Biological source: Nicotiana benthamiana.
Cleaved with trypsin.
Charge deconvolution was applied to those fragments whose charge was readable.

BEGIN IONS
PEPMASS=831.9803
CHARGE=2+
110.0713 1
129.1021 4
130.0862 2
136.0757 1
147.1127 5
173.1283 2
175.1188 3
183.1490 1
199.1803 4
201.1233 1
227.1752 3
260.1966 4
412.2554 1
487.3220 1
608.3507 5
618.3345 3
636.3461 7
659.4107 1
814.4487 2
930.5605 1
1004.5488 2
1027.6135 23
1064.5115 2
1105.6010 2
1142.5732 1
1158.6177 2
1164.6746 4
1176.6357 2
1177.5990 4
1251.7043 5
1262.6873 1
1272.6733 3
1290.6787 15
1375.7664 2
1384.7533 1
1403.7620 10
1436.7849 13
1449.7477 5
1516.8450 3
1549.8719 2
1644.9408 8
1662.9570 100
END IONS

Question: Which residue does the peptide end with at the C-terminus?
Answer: Lysine [K].

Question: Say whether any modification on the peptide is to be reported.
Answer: No, there is none to report.

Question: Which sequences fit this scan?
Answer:
#1 LIGQSHPTGLTANLLK	high

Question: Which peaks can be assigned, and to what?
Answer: immonium H 110.0713 | y1-18 129.1021 | y1-17 130.0862 | y1 147.1127 | a2 199.1803 | b2 227.1752 | y2 260.1966 | b4 412.2554 | y4 487.3220 | a6 608.3507 | b6-18 618.3345 | b6 636.3461 | y6 659.4107 | y9 930.5605 | b10 1004.5488 | y10 1027.6135 | b11 1105.6010 | b12-18 1158.6177 | y11 1164.6746 | b12 1176.6357 | y12 1251.7043 | a13 1262.6873 | b13-18 1272.6733 | b13 1290.6787 | a14 1375.7664 | b14 1403.7620 | y14 1436.7849 | b15 1516.8450 | y15 1549.8719 | precursor 1662.9570

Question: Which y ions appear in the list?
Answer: y1, y2, y4, y6, y9, y10, y11, y12, y14 and y15.

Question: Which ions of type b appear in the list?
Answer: b2, b4, b6, b10, b11, b12, b13, b14 and b15.